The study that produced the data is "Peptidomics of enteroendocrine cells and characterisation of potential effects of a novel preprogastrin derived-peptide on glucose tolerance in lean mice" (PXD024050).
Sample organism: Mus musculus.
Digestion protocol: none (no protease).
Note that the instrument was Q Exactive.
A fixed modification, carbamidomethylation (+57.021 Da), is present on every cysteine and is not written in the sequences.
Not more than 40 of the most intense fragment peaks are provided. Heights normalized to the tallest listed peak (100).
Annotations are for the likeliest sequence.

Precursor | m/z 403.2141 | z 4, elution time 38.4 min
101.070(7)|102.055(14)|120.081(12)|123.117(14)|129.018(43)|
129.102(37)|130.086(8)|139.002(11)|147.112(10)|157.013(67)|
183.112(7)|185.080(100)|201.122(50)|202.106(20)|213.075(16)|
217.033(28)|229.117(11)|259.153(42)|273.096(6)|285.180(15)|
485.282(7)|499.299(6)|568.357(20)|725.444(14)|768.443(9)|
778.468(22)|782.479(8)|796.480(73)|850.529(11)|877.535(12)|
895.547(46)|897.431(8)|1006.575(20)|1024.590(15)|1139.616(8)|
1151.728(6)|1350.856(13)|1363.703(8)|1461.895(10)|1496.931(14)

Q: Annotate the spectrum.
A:
101.070 → Q immonium
102.055 → E immonium
120.081 → F immonium
129.102 → y1-H2O+
130.086 → y1-NH3+
147.112 → y1+
201.122 → a2+
229.117 → b2+
725.444 → y5+
796.480 → y6+
895.547 → y7+
1006.575 → y8-H2O+
1024.590 → y8+
1139.616 → y9+
1363.703 → y11-H2O+

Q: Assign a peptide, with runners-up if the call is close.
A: {"DLQNDEVAFRKFK": "99%"}

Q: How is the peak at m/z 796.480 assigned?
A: The ion at m/z 796.480 is y6+, corresponding to the last 6 residues (AFRKFK), charge 1+.

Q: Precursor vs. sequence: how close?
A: Taking 403.2138 as the calculated m/z, the error equals +0.8 ppm.